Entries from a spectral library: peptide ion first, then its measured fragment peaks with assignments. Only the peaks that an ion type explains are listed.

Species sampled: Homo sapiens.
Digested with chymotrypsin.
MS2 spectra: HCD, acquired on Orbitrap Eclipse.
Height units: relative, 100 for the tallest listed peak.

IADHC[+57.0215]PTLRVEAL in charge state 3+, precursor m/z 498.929
132.101 49 y1
157.133 26 a2
185.128 17 b2
409.221 19 a4
437.216 15 b4
532.770 36 b9++
597.249 25 b5
646.827 72 b11++
682.347 25 b12++
691.349 34 y12++
700.436 22 y6
880.528 19 y8-H2O
898.539 100 y8
1058.570 46 y9
Confidence in the match: almost certain, 99%